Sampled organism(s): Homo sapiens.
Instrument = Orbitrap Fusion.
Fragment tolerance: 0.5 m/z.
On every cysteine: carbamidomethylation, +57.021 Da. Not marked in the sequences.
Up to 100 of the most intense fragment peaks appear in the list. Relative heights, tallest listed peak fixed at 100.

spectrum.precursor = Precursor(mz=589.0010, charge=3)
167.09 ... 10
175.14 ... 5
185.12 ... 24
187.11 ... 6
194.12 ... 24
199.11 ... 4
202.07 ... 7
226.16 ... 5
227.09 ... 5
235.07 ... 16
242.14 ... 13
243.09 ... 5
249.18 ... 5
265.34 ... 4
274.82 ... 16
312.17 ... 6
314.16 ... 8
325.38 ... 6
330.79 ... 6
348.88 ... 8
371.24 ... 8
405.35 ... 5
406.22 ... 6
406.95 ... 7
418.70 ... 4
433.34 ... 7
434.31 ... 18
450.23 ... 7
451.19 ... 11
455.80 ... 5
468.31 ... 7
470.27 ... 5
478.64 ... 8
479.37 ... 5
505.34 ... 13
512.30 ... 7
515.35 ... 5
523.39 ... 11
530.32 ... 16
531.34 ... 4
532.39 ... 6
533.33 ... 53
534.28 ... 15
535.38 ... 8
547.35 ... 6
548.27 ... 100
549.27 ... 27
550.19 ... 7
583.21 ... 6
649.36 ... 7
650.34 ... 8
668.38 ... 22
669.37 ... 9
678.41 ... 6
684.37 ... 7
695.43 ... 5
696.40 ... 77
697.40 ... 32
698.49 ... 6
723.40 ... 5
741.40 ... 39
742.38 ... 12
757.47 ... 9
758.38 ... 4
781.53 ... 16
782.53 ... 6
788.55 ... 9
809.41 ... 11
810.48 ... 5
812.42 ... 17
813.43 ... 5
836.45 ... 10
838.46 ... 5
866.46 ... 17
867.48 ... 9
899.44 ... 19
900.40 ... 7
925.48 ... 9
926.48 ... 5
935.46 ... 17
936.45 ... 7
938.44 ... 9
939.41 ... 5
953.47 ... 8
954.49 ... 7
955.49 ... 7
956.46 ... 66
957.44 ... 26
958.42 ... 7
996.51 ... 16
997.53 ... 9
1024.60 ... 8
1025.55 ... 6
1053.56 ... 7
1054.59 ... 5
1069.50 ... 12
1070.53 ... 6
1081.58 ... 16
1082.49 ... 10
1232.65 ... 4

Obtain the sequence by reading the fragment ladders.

The precursor ion (m/z 589.0010, charge 3+) has a neutral mass of 1763.981 Da.

y-ion series, C-terminus onward, starting at 19.018 (water plus a proton):
y? 185.12: +166.10 = an open gap
y? 314.16: +129.04 = E
y? 451.19: +137.03 = H
y? 548.27: +97.08 = P
y? 684.37: +136.10 = an open gap
y? 741.40: +57.03 = G
y? 812.42: +71.02 = A
y? 899.44: +87.02 = S
y? 956.46: +57.02 = G
y? 1069.50: +113.04 = L/I
y? 1232.65: +163.15 = Y
From the last y ion up to MH+: 532.34 = an open gap

Reading the b ions from the N-terminus, with a proton (1.007) as the start:
b? 434.31: +433.30 = an open gap
b? 533.33: +99.02 = V
b? 696.40: +163.07 = Y
b? 809.41: +113.01 = L/I
b? 866.46: +57.05 = G
b? 953.47: +87.01 = S
b? 1024.60: +71.13 = A
b? 1081.58: +56.98 = G

From these steps alone: [433.30]VYLGSAG[136.10]PHE[166.10]. Each L may be isoleucine.

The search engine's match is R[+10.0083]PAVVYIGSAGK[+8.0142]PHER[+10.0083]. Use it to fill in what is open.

433.30 = R[+10.0083]PAV (calculated 433.268)
136.10 = K[+8.0142] (calculated 136.109)
166.10 = R[+10.0083] (calculated 166.109)
Its calculated mass is 1763.979 Da, and the precursor gives 1763.981.

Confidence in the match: near certain, 99%
Explained peaks:
548.27 y4
696.40 b6
956.46 y9
533.33 b5
741.40 y6
697.40 b6 iso1
549.27 y4 iso1
957.44 y9 iso1
185.12 y1
668.38 a6
899.44 y8
434.31 b4
812.42 y7
866.46 b8
274.82 y4(2+)
530.32 y4-18
1081.58 b11
781.53 a7
534.28 b5 iso1
505.34 a5
1069.50 y10
742.38 y6 iso1
809.41 b7
451.19 y3
1082.49 b11 iso1
167.09 y1-18
867.48 b8 iso1
938.44 y9-18
953.47 b9
1024.60 b10
348.88 b6(2+)
314.16 y2
371.24 y6(2+)
900.40 y8 iso1
684.37 y5
450.23 y8(2+)
1025.55 b10 iso1
1070.53 y10 iso1
678.41 b6-18
810.48 b7 iso1
813.43 y7 iso1
939.41 y9-18 iso1
515.35 b5-18
723.40 y6-18
1232.65 y11